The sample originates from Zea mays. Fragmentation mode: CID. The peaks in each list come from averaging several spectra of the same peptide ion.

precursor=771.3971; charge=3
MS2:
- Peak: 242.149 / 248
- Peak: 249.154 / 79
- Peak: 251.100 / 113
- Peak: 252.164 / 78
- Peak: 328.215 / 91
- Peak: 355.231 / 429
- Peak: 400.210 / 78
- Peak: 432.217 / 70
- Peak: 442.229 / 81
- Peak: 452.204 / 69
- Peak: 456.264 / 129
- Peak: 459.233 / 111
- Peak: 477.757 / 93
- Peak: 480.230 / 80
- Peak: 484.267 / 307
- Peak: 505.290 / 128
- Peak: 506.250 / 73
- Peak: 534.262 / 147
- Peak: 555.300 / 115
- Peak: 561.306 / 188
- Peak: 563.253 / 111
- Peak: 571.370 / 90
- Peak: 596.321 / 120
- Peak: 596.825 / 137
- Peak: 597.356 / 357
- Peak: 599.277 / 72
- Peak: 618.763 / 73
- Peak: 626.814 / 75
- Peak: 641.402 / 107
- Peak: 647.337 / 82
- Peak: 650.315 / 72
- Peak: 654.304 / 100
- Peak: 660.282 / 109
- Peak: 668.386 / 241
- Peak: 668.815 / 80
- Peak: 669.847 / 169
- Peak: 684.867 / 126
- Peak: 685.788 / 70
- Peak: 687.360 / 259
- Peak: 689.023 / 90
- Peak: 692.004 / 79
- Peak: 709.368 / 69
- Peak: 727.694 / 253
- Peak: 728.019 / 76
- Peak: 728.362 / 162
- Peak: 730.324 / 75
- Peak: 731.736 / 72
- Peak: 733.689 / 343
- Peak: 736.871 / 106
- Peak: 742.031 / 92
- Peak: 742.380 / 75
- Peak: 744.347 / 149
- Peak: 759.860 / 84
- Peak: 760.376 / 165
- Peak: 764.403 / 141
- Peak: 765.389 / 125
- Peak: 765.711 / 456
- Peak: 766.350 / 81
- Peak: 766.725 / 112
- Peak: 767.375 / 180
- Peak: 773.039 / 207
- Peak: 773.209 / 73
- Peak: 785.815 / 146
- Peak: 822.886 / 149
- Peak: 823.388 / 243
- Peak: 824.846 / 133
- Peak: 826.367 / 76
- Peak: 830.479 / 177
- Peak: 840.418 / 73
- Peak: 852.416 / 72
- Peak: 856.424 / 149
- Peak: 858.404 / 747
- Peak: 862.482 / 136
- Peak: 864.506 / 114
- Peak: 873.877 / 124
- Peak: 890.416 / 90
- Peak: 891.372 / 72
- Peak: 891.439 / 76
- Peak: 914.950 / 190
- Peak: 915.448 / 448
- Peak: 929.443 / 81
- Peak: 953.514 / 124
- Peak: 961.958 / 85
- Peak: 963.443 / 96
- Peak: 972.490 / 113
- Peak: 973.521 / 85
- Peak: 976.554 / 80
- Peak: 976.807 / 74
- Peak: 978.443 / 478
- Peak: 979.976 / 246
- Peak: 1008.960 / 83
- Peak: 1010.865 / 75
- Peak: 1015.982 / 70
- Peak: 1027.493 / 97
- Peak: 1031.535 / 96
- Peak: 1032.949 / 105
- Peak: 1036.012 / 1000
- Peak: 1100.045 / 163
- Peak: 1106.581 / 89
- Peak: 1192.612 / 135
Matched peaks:
505.290	y5
862.482	y8 +PIF
976.554	y9 +N
736.871	y13++
765.389	y14++ +G
822.886	y15++ +N(+0.98)
858.404	y16++ +A
914.950	y17++ +L
1036.012	y19++ +LE
1100.045	y20++ +Q
733.689	y20+++
242.149	b2 +IQ
355.231	b3 +L
484.267	b4 +E
597.356	b5 +L
668.386	b6 +A
840.418	b8 +N(+0.98)G
668.815	b12++
728.362	y13-NH3++
1027.493	y19-NH3++
823.388	b8-NH3
660.282	b12-NH3++
765.711	parent-NH3+++
Best candidate: IQLELAN(+0.98)GTEHENPIFSSIAK - 99%
Elemental formula: C102H162N26O35
Explained intensity: 40%